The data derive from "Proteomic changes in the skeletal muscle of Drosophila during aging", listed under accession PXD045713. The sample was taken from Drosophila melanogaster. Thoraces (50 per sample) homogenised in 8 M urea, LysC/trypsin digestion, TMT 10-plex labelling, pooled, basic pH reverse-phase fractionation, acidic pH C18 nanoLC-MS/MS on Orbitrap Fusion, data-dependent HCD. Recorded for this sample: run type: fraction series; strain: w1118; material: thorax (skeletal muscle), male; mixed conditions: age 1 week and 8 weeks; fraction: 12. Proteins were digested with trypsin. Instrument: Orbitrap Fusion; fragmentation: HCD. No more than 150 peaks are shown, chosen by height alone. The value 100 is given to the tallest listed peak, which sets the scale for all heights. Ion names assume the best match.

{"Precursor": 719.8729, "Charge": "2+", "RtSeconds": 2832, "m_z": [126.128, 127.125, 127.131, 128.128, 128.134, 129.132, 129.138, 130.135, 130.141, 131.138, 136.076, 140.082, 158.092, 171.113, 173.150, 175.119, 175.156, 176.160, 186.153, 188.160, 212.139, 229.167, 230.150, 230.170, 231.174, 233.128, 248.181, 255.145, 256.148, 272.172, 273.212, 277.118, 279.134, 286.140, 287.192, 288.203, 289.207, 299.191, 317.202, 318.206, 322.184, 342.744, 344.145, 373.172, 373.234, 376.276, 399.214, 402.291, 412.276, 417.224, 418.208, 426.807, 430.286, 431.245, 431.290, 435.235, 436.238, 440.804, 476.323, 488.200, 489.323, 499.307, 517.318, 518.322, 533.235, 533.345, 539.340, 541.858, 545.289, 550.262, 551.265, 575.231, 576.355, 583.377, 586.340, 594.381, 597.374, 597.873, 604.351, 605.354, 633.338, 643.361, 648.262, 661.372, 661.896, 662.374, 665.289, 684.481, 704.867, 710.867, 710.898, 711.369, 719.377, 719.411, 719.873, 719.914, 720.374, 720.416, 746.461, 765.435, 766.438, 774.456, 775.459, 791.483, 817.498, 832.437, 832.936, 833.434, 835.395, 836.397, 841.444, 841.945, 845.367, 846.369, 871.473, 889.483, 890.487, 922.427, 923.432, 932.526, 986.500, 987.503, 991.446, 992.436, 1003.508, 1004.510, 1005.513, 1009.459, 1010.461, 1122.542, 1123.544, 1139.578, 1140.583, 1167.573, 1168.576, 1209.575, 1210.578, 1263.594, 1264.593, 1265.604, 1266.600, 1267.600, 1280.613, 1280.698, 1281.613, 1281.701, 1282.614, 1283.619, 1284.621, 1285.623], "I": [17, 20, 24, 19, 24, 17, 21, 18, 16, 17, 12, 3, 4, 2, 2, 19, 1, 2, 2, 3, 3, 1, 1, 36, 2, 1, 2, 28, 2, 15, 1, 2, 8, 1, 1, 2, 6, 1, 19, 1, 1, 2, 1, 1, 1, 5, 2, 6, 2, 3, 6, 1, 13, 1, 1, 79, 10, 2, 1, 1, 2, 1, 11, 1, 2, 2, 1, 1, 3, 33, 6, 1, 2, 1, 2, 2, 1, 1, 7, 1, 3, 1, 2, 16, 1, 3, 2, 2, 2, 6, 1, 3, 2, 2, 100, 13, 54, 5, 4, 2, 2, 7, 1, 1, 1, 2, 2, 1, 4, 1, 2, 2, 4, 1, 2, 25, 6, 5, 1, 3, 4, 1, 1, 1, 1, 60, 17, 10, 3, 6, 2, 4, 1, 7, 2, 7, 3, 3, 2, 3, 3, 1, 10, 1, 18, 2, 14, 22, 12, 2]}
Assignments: 175.119 [y1], 272.172 [y2], 435.235 [y3], 550.262 [y4], 665.289 [y5], 835.395 [y7], 922.427 [y8], 1009.459 [y9], 1122.542 [y10], 317.202 [b1], 430.286 [b2], 517.318 [b3], 604.351 [b4], 661.372 [b5], 774.456 [b6], 889.483 [b7], 1004.510 [b8], 1167.573 [b9], 158.092 [y1-NH3], 255.145 [y2-NH3], 417.224 [y3-H2O], 533.235 [y4-NH3], 648.262 [y5-NH3], 991.446 [y9-H2O], 992.436 [y9-NH3], 412.276 [b2-H2O], 499.307 [b3-H2O], 586.340 [b4-H2O], 643.361 [b5-H2O], 871.473 [b7-H2O], 986.500 [b8-H2O], 289.207 [a1], 402.291 [a2], 489.323 [a3], 576.355 [a4], 746.461 [a6], 1139.578 [a9], 710.867 [precursor-H2O++], 719.873 [precursor++], 171.113 [internal GL], 286.140 [internal GLD], 344.145 [internal LDD], 373.172 [internal SGLD], 136.076 [imm. Y], 230.170 [tag ion], 126.128 [reporter], 127.125 [reporter], 127.131 [reporter], 128.128 [reporter], 128.134 [reporter], 129.132 [reporter], 129.138 [reporter], 130.135 [reporter], 130.141 [reporter], 131.138 [reporter], 231.174 [tag ion isotope], 256.148 [y2-NH3 isotope], 318.206 [b1 isotope], 431.290 [b2 isotope], 436.238 [y3 isotope], 518.322 [b3 isotope], 551.265 [y4 isotope], 605.354 [b4 isotope], 662.374 [b5 isotope], 711.369 [precursor-H2O++ isotope], 720.374 [precursor++ isotope], 775.459 [b6 isotope], 836.397 [y7 isotope], 890.487 [b7 isotope], 923.432 [y8 isotope], 987.503 [b8-H2O isotope], 1005.513 [b8 isotope], 1010.461 [y9 isotope], 1123.544 [y10 isotope], 1140.583 [a9 isotope], 1168.576 [b9 isotope]
Matches:
- [TMT6plex]-SLSSGLDDYPR [99%]
Mods: a TMT 6/10/11-plex tag on the N-terminus; Error: +0.7 ppm; Backbone bonds with an ion: 10 of 10; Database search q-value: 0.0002; Precursor neutral mass: 1437.731 Da; Stretches of unproven order: none